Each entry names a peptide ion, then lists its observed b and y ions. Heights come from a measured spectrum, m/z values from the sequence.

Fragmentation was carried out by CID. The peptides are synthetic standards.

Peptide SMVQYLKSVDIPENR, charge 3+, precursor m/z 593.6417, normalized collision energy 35
- (175.119,1) "y1"
- (219.080,5) "b2"
- (258.132,20) "y4^2"
- (289.162,2) "y2"
- (314.674,4) "y5^2"
- (318.148,3) "b3"
- (372.188,3) "y6^2"
- (418.204,4) "y3"
- (421.722,1) "y7^2"
- (425.728,1) "b7^2"
- (446.207,3) "b4"
- (465.238,3) "y8^2"
- (469.244,3) "b8^2"
- (515.257,100) "y4"
- (518.778,15) "b9^2"
- (529.285,5) "y9^2"
- (576.292,25) "b10^2"
- (585.828,4) "y10^2"
- (609.270,3) "b5"
- (628.341,8) "y5"
- (632.834,38) "b11^2"
- (667.359,6) "y11^2"
- (681.360,1) "b12^2"
- (722.354,16) "b6"
- (731.388,19) "y12^2"
- (743.368,60) "y6"
- (780.923,38) "y13^2"
- (802.903,2) "b14^2"
- (842.437,2) "y7"
- (846.443,1) "y14^2"
- (850.449,4) "b7"
- (929.469,2) "y8"
- (937.481,3) "b8"
- (1036.550,4) "b9"
- (1057.564,1) "y9"
- (1151.577,12) "b10"
- (1264.661,8) "b11"

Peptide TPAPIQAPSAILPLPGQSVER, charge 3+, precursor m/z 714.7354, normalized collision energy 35
- (270.145,1) "b3"
- (304.162,1) "y2"
- (338.175,2) "y6^2"
- (367.198,1) "b4"
- (386.701,15) "y7^2"
- (403.230,1) "y3"
- (443.243,2) "y8^2"
- (480.282,2) "b5"
- (490.262,2) "y4"
- (491.769,36) "y9^2"
- (548.311,16) "y10^2"
- (608.340,3) "b6"
- (618.321,4) "y5"
- (640.372,2) "y12^2"
- (675.342,4) "y6"
- (679.377,7) "b7"
- (683.888,11) "y13^2"
- (732.414,2) "y14^2"
- (772.395,52) "y7"
- (776.430,2) "b8"
- (831.962,3) "y16^2"
- (863.462,25) "b9"
- (885.479,4) "y8"
- (888.504,1) "y17^2"
- (934.499,16) "b10"
- (972.549,3) "y19^2"
- (982.532,100) "y9"
- (1047.583,37) "b11"
- (1095.616,3) "y10"
- (1160.667,26) "b12"
- (1208.700,1) "y11"
- (1257.720,1) "b13"
- (1370.804,3) "b14"

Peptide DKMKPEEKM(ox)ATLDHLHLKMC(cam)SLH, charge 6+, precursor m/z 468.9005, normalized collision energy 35
- (156.077,24) "y1"
- (168.426,1) "b4^3"
- (178.600,2) "y3^2"
- (188.088,1) "b3^2"
- (244.129,6) "b2"
- (252.136,2) "b4^2"
- (258.615,1) "y4^2"
- (259.125,1) "y6^3"
- (269.161,4) "y2"
- (296.819,1) "y7^3"
- (300.662,2) "b5^2"
- (324.136,6) "y5^2"
- (329.504,5) "b8^3"
- (356.193,12) "y3"
- (365.184,6) "b6^2"
- (375.170,8) "b3"
- (378.516,3) "b9^3"
- (388.183,9) "y6^2"
- (402.195,8) "b10^3"
- (444.725,100) "y7^2"
- (473.572,9) "b12^3"
- (493.752,17) "b8^2"
- (511.914,41) "b13^3"
- (513.255,66) "y8^2"
- (516.224,22) "y4"
- (535.606,75) "y13^3"
- (557.601,20) "b14^3"
- (567.270,11) "b9^2"
- (569.797,17) "y9^2"
- (595.295,9) "b15^3"
- (600.317,4) "b5"
- (602.789,6) "b10^2"
- (608.297,8) "y15^3"
- (638.326,10) "y10^2"
- (640.982,3) "b16^3"
- (647.264,16) "y5"
- (653.312,4) "b11^2"
- (678.676,3) "b17^3"
- (695.840,8) "y11^2"
- (709.855,5) "b12^2"
- (721.375,2) "b18^3"
- (729.360,3) "b6"
- (737.024,1) "y18^3"
- (752.382,5) "y12^2"
- (765.055,2) "b19^3"
- (767.368,9) "b13^2"
- (769.375,3) "y19^3"
- (775.359,6) "y6"
- (802.905,2) "y13^2"
- (812.073,1) "y20^3"
- (818.398,1) "b20^3"
- (835.897,1) "b14^2"
- (838.424,1) "y14^2"
- (847.409,1) "b21^3"
- (855.753,1) "y21^3"
- (858.403,3) "b7"
- (885.104,1) "b22^3"
- (888.443,3) "y7"
- (892.440,1) "b15^2"
- (898.451,1) "y22^3"
- (986.498,1) "b8"
- (1017.511,1) "b17^2"
- (1025.502,1) "y8"
- (1081.558,1) "b18^2"
- (1105.032,1) "y18^2"
- (1133.533,1) "b9"
- (1153.558,1) "y19^2"
- (1204.570,1) "b10"
- (1217.606,1) "y20^2"
- (1270.610,1) "b21^2"
- (1283.126,1) "y21^2"
- (1390.672,1) "y11"

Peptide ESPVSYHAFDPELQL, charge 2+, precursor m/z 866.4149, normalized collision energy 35
- (260.160,3) "y2"
- (314.135,1) "b3"
- (373.245,5) "y3"
- (400.682,1) "b7^2"
- (413.203,1) "b4"
- (436.201,1) "b8^2"
- (500.235,1) "b5"
- (502.287,1) "y4"
- (535.269,1) "y9^2"
- (567.249,1) "b10^2"
- (599.340,49) "y5"
- (615.775,1) "b11^2"
- (616.801,1) "y10^2"
- (660.317,1) "y11^2"
- (663.298,2) "b6"
- (680.296,3) "b12^2"
- (709.851,1) "y12^2"
- (714.367,12) "y6"
- (736.838,22) "b13^2"
- (758.378,32) "y13^2"
- (800.868,100) "b14^2"
- (801.894,28) "y14^2"
- (871.394,1) "b8"
- (932.472,2) "y8"
- (1018.463,20) "b9"
- (1069.531,5) "y9"
- (1133.490,53) "b10"
- (1230.543,1) "b11"
- (1232.595,3) "y10"
- (1319.627,9) "y11"
- (1359.585,8) "b12"
- (1418.695,1) "y12"
- (1472.669,24) "b13"
- (1515.748,1) "y13"
- (1600.728,1) "b14"
- (1602.780,1) "y14"

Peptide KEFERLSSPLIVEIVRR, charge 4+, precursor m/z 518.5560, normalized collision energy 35
- (166.114,1) "y2^2"
- (175.119,17) "y1"
- (181.796,1) "y4^3"
- (203.110,1) "b3^2"
- (215.648,1) "y3^2"
- (224.810,1) "y5^3"
- (258.145,3) "b2"
- (272.190,41) "y4^2"
- (297.496,1) "b7^3"
- (326.507,1) "b8^3"
- (331.220,4) "y2"
- (333.222,1) "y8^3"
- (345.682,4) "b5^2"
- (365.573,20) "y9^3"
- (386.245,13) "y6^2"
- (394.584,4) "y10^3"
- (396.552,1) "b10^3"
- (402.224,2) "b6^2"
- (405.213,2) "b3"
- (423.594,2) "y11^3"
- (430.288,12) "y3"
- (434.247,2) "b11^3"
- (442.787,14) "y7^2"
- (445.740,2) "b7^2"
- (467.270,2) "b12^3"
- (489.256,6) "b8^2"
- (499.329,13) "y8^2"
- (510.284,100) "b13^3"
- (513.323,13) "y13^3"
- (534.256,3) "b4"
- (537.783,1) "b9^2"
- (543.373,9) "y4"
- (547.856,29) "y9^2"
- (547.979,29) "b14^3"
- (556.337,31) "y14^3"
- (581.001,2) "b15^3"
- (591.372,17) "y10^2"
- (594.325,9) "b10^2"
- (633.035,41) "b16^3"
- (634.888,29) "y11^2"
- (650.867,19) "b11^2"
- (672.415,10) "y5"
- (690.357,2) "b5"
- (691.430,33) "y12^2"
- (700.401,9) "b12^2"
- (764.922,16) "b13^2"
- (769.480,1) "y13^2"
- (771.484,4) "y6"
- (803.441,1) "b6"
- (821.464,4) "b14^2"
- (834.002,1) "y14^2"
- (890.473,2) "b7"
- (907.536,1) "y15^2"
- (977.505,1) "b8"
- (997.652,1) "y8"
- (1094.704,1) "y9"
- (1187.642,1) "b10"
- (1300.726,1) "b11"
- (1381.853,1) "y12"

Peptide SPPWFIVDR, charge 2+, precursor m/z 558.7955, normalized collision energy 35
- (175.119,3) "y1"
- (185.092,9) "b2"
- (282.145,3) "b3"
- (290.146,4) "y2"
- (389.214,9) "y3"
- (418.227,1) "y6^2"
- (466.753,100) "y7^2"
- (468.224,8) "b4"
- (502.298,11) "y4"
- (515.279,33) "y8^2"
- (615.293,7) "b5"
- (649.367,22) "y5"
- (728.377,5) "b6"
- (827.445,3) "b7"
- (835.446,12) "y6"
- (932.499,86) "y7"
- (942.472,2) "b8"
- (1029.552,1) "y8"

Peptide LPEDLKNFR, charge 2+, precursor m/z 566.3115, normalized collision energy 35
- (175.119,1) "y1"
- (211.144,2) "b2"
- (282.666,1) "y4^2"
- (322.187,5) "y2"
- (339.208,2) "y5^2"
- (340.187,2) "b3"
- (348.700,1) "b6^2"
- (396.722,2) "y6^2"
- (436.230,10) "y3"
- (455.214,10) "b4"
- (461.243,9) "y7^2"
- (479.256,1) "b8^2"
- (509.769,100) "y8^2"
- (564.325,1) "y4"
- (568.298,1) "b5"
- (677.409,12) "y5"
- (696.393,3) "b6"
- (792.436,14) "y6"
- (810.436,1) "b7"
- (921.479,13) "y7"
- (957.504,1) "b8"
- (1018.532,3) "y8"

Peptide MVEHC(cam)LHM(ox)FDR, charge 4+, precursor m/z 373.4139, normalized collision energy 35
- (175.119,2) "y1"
- (219.111,1) "y3^2"
- (231.116,2) "b2"
- (241.108,1) "y5^3"
- (249.112,3) "b4^2"
- (290.146,1) "y2"
- (292.628,4) "y4^2"
- (303.135,1) "b7^3"
- (329.128,1) "b5^2"
- (332.146,2) "y7^3"
- (352.147,1) "b8^3"
- (360.159,1) "b3"
- (361.158,1) "y5^2"
- (377.832,2) "y8^3"
- (385.670,1) "b6^2"
- (401.170,1) "b9^3"
- (417.700,2) "y6^2"
- (420.846,18) "y9^3"
- (437.214,1) "y3"
- (439.512,1) "b10^3"
- (453.869,100) "y10^3"
- (454.199,100) "b7^2"
- (497.715,6) "y7^2"
- (527.717,1) "b8^2"
- (566.245,3) "y8^2"
- (584.250,1) "y4"
- (601.251,1) "b9^2"
- (630.766,1) "y9^2"
- (657.248,1) "b5"
- (721.309,1) "y5"
- (770.332,1) "b6"
- (994.423,1) "y7"

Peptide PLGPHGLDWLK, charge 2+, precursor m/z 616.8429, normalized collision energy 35
- (211.144,5) "b2"
- (251.642,1) "b5^2"
- (260.197,6) "y2"
- (268.166,7) "b3"
- (280.153,1) "b6^2"
- (365.218,1) "b4"
- (366.208,1) "y6^2"
- (394.208,2) "b8^2"
- (434.737,40) "y7^2"
- (446.276,55) "y3"
- (483.264,7) "y8^2"
- (487.248,10) "b9^2"
- (502.277,20) "b5"
- (511.775,100) "y9^2"
- (543.790,6) "b10^2"
- (559.299,10) "b6"
- (561.303,10) "y4"
- (568.317,47) "y10^2"
- (672.383,10) "b7"
- (674.387,7) "y5"
- (731.409,38) "y6"
- (787.410,73) "b8"
- (868.468,9) "y7"
- (965.520,24) "y8"
- (973.489,22) "b9"
- (1022.542,57) "y9"
- (1086.573,55) "b10"
- (1135.626,4) "y10"

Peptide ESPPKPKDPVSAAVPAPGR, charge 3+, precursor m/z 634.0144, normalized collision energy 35
- (217.082,1) "b2"
- (232.140,1) "y2"
- (249.145,3) "y5^2"
- (270.145,1) "b5^2"
- (298.679,1) "y6^2"
- (314.135,1) "b3"
- (318.671,1) "b6^2"
- (329.193,2) "y3"
- (334.198,1) "y7^2"
- (400.230,1) "y4"
- (411.187,1) "b4"
- (413.233,1) "y9^2"
- (440.232,1) "b8^2"
- (488.759,1) "b9^2"
- (497.283,100) "y5"
- (511.293,3) "y11^2"
- (538.293,1) "b10^2"
- (539.282,1) "b5"
- (568.807,1) "y12^2"
- (596.352,12) "y6"
- (617.327,2) "b12^2"
- (636.335,1) "b6"
- (652.846,3) "b13^2"
- (667.389,6) "y7"
- (681.380,3) "y14^2"
- (702.380,31) "b14^2"
- (738.426,3) "y8"
- (745.428,1) "y15^2"
- (764.430,1) "b7"
- (786.425,1) "b16^2"
- (793.954,2) "y16^2"
- (825.458,9) "y9"
- (834.951,1) "b17^2"
- (842.481,2) "y17^2"
- (863.462,1) "b18^2"
- (879.457,2) "b8"
- (924.526,1) "y10"
- (976.510,1) "b9"
- (1021.579,1) "y11"
- (1075.578,1) "b10"
- (1136.606,1) "y12"
- (1162.610,1) "b11"
- (1233.647,1) "b12"
- (1304.684,1) "b13"
- (1361.754,1) "y14"
- (1403.753,1) "b14"

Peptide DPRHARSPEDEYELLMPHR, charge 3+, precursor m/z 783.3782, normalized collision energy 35
- (312.178,1) "y2"
- (327.181,1) "y5^2"
- (367.196,1) "b6^2"
- (369.188,1) "b3"
- (409.231,7) "y3"
- (410.712,2) "b7^2"
- (448.245,1) "y7^2"
- (506.247,1) "b4"
- (523.760,100) "b9^2"
- (540.271,6) "y4"
- (577.284,2) "b5"
- (581.273,15) "b10^2"
- (594.298,1) "y9^2"
- (645.795,7) "b11^2"
- (651.811,4) "y10^2"
- (653.355,6) "y5"
- (716.332,6) "y11^2"
- (727.326,6) "b12^2"
- (764.859,15) "y12^2"
- (766.439,17) "y6"
- (791.848,2) "b13^2"
- (808.375,2) "y13^2"
- (820.417,2) "b7"
- (848.390,11) "b14^2"
- (886.425,3) "y14^2"
- (895.482,4) "y7"
- (904.932,6) "b15^2"
- (917.470,1) "b8"
- (921.944,5) "y15^2"
- (970.452,7) "b16^2"
- (990.473,29) "y16^2"
- (1018.978,3) "b17^2"
- (1046.513,2) "b9"
- (1058.545,9) "y8"
- (1068.524,3) "y17^2"
- (1087.508,12) "b18^2"
- (1161.540,1) "b10"
- (1187.588,62) "y9"
- (1290.582,2) "b11"
- (1302.615,5) "y10"
- (1528.710,1) "y12"
- (1615.742,1) "y13"

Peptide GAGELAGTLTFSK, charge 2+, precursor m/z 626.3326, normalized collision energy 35
- (186.087,1) "b3"
- (234.145,4) "y2"
- (315.130,9) "b4"
- (381.213,16) "y3"
- (412.729,1) "y8^2"
- (428.214,21) "b5"
- (469.271,1) "y9^2"
- (482.261,31) "y4"
- (499.251,42) "b6"
- (533.793,1) "y10^2"
- (556.273,5) "b7"
- (562.303,8) "y11^2"
- (595.345,15) "y5"
- (597.822,1) "y12^2"
- (657.320,2) "b8"
- (696.393,10) "y6"
- (753.414,100) "y7"
- (770.404,12) "b9"
- (824.451,62) "y8"
- (871.452,8) "b10"
- (937.535,32) "y9"
- (1018.520,5) "b11"
- (1066.578,1) "y10"
- (1105.552,3) "b12"
- (1123.599,2) "y11"

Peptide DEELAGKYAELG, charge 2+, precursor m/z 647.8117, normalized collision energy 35
- (189.123,3) "y2"
- (245.077,3) "b2"
- (318.166,3) "y3"
- (369.195,1) "y7^2"
- (372.182,1) "b7^2"
- (374.119,6) "b3"
- (389.203,1) "y4"
- (404.714,1) "y8^2"
- (461.256,1) "y9^2"
- (487.203,10) "b4"
- (489.232,1) "b9^2"
- (525.777,2) "y10^2"
- (552.266,4) "y5"
- (553.754,21) "b10^2"
- (558.241,21) "b5"
- (590.298,1) "y11^2"
- (610.296,100) "b11^2"
- (615.262,3) "b6"
- (680.361,2) "y6"
- (737.383,29) "y7"
- (743.357,4) "b7"
- (808.420,17) "y8"
- (906.420,3) "b8"
- (921.504,6) "y9"
- (977.457,11) "b9"
- (1050.547,2) "y10"
- (1106.500,50) "b10"

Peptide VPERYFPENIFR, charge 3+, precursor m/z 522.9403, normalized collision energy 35
- (175.119,1) "y1"
- (197.128,1) "b2"
- (218.139,1) "y3^2"
- (275.161,1) "y4^2"
- (322.187,6) "y2"
- (323.171,1) "b5^2"
- (326.171,1) "b3"
- (388.208,42) "y6^2"
- (396.706,25) "b6^2"
- (435.271,5) "y3"
- (445.232,7) "b7^2"
- (461.743,3) "y7^2"
- (482.272,2) "b4"
- (509.753,17) "b8^2"
- (543.274,1) "y8^2"
- (549.314,16) "y4"
- (566.775,6) "b9^2"
- (621.325,1) "y9^2"
- (623.317,2) "b10^2"
- (645.336,2) "b5"
- (678.357,7) "y5"
- (685.846,15) "y10^2"
- (696.851,1) "b11^2"
- (734.373,100) "y11^2"
- (775.410,24) "y6"
- (792.404,20) "b6"
- (889.457,1) "b7"
- (922.478,1) "y7"
- (1018.499,1) "b8"
- (1085.542,1) "y8"
- (1132.542,1) "b9"